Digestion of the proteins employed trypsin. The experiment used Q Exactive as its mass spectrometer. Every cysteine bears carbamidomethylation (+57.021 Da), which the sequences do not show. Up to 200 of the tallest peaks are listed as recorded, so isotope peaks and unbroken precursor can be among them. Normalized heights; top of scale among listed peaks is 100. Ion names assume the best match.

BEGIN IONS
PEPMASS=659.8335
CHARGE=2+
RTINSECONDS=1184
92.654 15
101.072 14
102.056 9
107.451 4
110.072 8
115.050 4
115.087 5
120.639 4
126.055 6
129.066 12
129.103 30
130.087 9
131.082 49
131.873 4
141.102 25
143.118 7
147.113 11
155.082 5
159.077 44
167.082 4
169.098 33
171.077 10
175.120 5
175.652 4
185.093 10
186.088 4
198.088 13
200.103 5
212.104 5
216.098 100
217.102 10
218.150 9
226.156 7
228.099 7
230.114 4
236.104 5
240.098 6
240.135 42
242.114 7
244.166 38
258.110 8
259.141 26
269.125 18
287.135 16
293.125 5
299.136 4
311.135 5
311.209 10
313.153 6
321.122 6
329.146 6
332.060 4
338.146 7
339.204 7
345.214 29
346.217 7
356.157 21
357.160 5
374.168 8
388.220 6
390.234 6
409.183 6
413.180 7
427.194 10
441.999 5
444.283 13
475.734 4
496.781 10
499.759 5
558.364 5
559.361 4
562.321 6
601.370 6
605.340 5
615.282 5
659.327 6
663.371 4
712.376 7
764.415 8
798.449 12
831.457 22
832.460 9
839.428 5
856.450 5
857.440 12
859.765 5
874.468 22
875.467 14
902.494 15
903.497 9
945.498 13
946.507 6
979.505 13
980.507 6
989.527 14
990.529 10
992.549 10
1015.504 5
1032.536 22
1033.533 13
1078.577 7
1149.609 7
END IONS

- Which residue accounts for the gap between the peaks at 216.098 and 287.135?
  The spacing comes out at 71.037. That corresponds to alanine (A), residue mass 71.037.

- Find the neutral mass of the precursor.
  1317.652 Da, where the mass equals 2 times (m/z − 1.00728).

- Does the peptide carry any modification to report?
  Yes, it has citrullination on R10.

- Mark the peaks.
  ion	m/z
int. AG-CO	101.072
int. AG	129.066
y1-H2O	129.103
y1-NH3	130.087
a2	131.082
y1	147.113
b2	159.077
b3-H2O	198.088
int. AGA	200.103
int. ASA-H2O	212.104
b3	216.098
b3 isotope	217.102
y2-H2O	226.156
int. ASA	230.114
y2	244.166
a4	259.141
b4-H2O	269.125
b4	287.135
y3	345.214
y3 isotope	346.217
b5-H2O	356.157
b5-H2O isotope	357.160
b5	374.168
b6-H2O	427.194
y4	444.283
y5	601.370
y8-H2O	856.450
y8-NH3	857.440
y8	874.468
y8 isotope	875.467
y9	945.498
y9 isotope	946.507
y10-NH3	1015.504
y10	1032.536
y10 isotope	1033.533

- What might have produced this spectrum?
  1. SAGASAGTDR(cit)VTPK (90%)

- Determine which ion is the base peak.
  m/z 216.098 is labelled b3, which refers to the first 3 residues (SAG), charge 1+.

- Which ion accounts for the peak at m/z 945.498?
  The signal at m/z 945.498 corresponds to y9, namely the last 9 residues (AGTDRVTPK), charge 1+.